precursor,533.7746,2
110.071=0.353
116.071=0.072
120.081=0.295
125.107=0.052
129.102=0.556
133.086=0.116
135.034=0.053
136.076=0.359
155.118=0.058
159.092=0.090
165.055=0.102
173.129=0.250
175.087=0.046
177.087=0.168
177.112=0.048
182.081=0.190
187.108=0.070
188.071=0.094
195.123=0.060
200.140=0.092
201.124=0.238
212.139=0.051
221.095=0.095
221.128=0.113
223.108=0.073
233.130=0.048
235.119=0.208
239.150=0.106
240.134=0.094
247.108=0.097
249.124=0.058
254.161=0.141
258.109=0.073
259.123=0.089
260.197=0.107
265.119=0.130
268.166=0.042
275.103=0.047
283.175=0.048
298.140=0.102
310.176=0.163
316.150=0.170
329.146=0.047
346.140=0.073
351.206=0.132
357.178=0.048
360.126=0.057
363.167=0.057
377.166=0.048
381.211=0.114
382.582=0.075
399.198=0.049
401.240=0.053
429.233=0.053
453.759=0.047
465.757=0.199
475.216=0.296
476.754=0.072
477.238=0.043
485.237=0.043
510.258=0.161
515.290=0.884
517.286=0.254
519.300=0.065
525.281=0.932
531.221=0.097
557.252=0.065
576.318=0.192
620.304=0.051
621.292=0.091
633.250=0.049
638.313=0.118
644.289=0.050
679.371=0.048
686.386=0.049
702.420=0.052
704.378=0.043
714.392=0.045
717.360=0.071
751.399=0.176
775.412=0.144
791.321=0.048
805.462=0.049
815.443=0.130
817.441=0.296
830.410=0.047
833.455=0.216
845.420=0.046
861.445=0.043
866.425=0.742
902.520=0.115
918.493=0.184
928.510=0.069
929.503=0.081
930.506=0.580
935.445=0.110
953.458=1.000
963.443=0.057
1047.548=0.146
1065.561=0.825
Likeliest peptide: LSDLQEAKY
Chance of being right: 99%
Modifications: none | Mass error: +0.4 ppm | Bond coverage: 8 of 8 | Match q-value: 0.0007 | From protein: Coagulation factor VIII (F8, P00451) | Residues whose order the peaks leave open: none
What each peak is: 136.076 (immonium Y), 173.129 (a2), 182.081 (y1), 201.124 (b2), 298.140 (b3-H2O), 310.176 (y2), 316.150 (b3), 329.146 (int. QEA), 357.178 (int. DLQ), 381.211 (y3), 401.240 (a4), 429.233 (b4), 477.238 (y8^2+), 510.258 (y4), 620.304 (y5-H2O), 621.292 (y5-NH3), 638.313 (y5), 751.399 (y6), 866.425 (y7), 935.445 (y8-H2O), 953.458 (y8)
Further peaks fit a co-eluting peptide: EYAQGMQKL (2+, m/z 534.26): 260.197 (y2), 519.300 (y4), 576.318 (y5), 704.378 (y6), 775.412 (y7)

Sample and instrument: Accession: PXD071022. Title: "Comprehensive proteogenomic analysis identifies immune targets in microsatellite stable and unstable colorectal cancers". Species sampled: Homo sapiens. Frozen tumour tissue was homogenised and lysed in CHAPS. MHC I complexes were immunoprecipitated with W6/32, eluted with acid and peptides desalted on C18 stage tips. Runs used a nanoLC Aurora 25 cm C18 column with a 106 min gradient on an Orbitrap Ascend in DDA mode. Experimental condition: material: primary tumor tissue (colon); clinical group: colorectal adenocarcinoma; extract: HLA class I peptides (W6/32 immunoprecipitation). No protease was used to prepare these peptides. Instrument: Orbitrap Ascend.